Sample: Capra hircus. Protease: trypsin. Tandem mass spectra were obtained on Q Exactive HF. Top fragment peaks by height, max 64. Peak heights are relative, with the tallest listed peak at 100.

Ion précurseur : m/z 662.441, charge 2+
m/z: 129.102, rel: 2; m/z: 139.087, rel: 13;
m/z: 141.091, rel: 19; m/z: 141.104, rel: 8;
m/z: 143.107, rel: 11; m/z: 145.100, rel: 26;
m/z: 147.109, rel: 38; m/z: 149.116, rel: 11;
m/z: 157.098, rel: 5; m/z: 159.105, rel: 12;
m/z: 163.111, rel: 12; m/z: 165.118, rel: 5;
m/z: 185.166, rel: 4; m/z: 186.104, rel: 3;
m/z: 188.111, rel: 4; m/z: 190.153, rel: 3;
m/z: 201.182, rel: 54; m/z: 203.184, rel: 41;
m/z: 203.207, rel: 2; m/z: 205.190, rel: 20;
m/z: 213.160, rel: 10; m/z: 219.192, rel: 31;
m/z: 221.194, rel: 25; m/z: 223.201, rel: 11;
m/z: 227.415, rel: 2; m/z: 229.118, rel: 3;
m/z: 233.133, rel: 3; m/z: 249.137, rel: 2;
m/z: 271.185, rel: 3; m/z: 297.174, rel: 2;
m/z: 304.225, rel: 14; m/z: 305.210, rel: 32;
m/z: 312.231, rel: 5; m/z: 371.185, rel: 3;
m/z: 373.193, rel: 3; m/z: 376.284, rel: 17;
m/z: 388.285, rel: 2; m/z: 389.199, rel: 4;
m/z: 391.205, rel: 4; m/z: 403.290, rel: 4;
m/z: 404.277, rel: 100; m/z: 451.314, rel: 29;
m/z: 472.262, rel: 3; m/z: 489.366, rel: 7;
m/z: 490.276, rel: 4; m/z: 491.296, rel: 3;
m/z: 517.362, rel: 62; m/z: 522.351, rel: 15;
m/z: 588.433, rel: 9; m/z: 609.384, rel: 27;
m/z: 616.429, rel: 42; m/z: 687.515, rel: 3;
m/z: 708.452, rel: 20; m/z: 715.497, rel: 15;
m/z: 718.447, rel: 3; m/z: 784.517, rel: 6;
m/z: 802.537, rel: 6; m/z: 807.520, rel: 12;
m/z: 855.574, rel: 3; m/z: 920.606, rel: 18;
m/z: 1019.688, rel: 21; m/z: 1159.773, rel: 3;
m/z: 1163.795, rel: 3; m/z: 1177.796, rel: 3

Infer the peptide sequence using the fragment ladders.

The uncharged mass of the precursor at m/z 662.441 (2+) is 1322.867 Da.

y series (read from the C-terminus; start 19.018, water plus a proton):
y1 451.314: +432.296 = K(+304.21)
y2 522.351: +71.037 = A
y3 609.384: +87.033 = S
y4 708.452: +99.068 = V
y5 807.520: +99.068 = V
y6 920.606: +113.086 = L/I
Mass difference, last y ion to MH+: 403.27 = V with the terminal +304.21

b series, N-terminal end first, starting from the mass of a proton (1.007):
b1 404.277: +403.270 = V with the terminal +304.21
b2 517.362: +113.085 = L/I
b3 616.429: +99.067 = V
b4 715.497: +99.068 = V
b5 802.537: +87.040 = S
MH+ - H2O - last b ion: 503.33 = possibly A + K(+304.21)

The sequence assigned to this spectrum is [iTRAQ8plex]-VLVVSAK[iTRAQ8plex], and its computed mass is 1322.875 Da. The masses do not tell L from I, so that choice is not read from the ladders.

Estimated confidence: almost certain
Fragment assignments: [(213.160, "LV internal"), (305.210, "whole tag"), (376.284, "a1"), (404.277, "b1"), (451.314, "y1"), (489.366, "a2"), (517.362, "b2"), (522.351, "y2"), (588.433, "a3"), (609.384, "y3"), (616.429, "b3"), (708.452, "y4"), (715.497, "b4"), (784.517, "b5-H2O"), (802.537, "b5"), (807.520, "y5"), (920.606, "y6")]